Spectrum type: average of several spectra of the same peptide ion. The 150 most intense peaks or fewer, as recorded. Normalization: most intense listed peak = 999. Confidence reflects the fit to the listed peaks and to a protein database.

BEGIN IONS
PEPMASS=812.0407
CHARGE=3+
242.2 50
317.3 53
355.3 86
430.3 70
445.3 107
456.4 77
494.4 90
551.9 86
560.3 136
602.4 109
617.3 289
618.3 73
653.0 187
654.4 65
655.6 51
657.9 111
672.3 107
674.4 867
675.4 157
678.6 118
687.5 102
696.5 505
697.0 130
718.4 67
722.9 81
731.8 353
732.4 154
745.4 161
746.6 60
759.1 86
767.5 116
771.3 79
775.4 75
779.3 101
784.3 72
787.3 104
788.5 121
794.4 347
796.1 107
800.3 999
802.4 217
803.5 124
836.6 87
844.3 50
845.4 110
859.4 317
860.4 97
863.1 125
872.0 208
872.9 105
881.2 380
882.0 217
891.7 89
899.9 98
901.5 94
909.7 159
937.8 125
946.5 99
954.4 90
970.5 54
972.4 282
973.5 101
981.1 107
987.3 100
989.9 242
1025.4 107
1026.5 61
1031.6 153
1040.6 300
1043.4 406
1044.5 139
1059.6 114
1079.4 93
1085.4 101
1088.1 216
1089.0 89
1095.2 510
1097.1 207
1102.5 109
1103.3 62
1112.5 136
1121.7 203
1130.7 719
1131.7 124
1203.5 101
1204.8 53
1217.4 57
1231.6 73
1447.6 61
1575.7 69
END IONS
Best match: IQITSEDGGAASTTDQGGAGGDQAAR
Probability: 99%
Next best: none
PTMs: none | Calculated monoisotopic mass: 2433.1004 Da | Explained intensity: 76% | Stretches of unproven order: I1-Q2, A25-R26
Ion assignments:
674.4  y7
1130.7  b25²⁺ or b12
1095.2  b24²⁺
696.5  y15²⁺
1043.4  b11
881.2  b19²⁺
731.8  y16²⁺
859.4  y10
1040.6  y23²⁺
617.3  y6
972.4  b10
989.9  y22²⁺
802.4  y9
1088.1  y24-H2O²⁺
872.0  b19-H2O²⁺
1097.1  y24²⁺
1121.7  b25-H2O²⁺
653.0  y14²⁺
745.4  y8
909.7  b20²⁺
675.4  y7 M+1
1031.6  y23-H2O²⁺
1044.5  b11 M+1
560.3  y5
1112.5  b12-H2O
803.5  y9 M+1
788.5  b16²⁺
767.5  y17²⁺
1059.6  b23²⁺
657.9  b14-H2O²⁺
845.4  b18²⁺
602.4  y13²⁺
1102.5  y12
1025.4  b11-H2O
796.1  y18²⁺
981.1  y22-H2O²⁺
672.3  b6
445.3  y4
787.3  b7
687.5  y15-H2O²⁺
1203.5  y13
973.5  b10 M+1
1085.4  y12-NH3
987.3  y11
946.5  y21²⁺
860.4  y10 M+1
901.5  b9
954.4  b10-H2O
494.4  y11²⁺
836.6  b18-H2O²⁺
355.3  b3
551.9  y12²⁺
456.4  b4
1231.6  b13
618.3  y6 M+1
784.3  y9-H2O
430.3  y10²⁺
1575.7  b16
654.4  b6-H2O
1103.3  y12 M+1
1447.6  b15
746.6  y8 M+1
970.5  y11-NH3
317.3  y3
242.2  b2
844.3  b8

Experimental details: The origin of the sample is Schizosaccharomyces pombe. Fragmentation by CID. Fragment masses are of low resolution, good to about 0.5 m/z.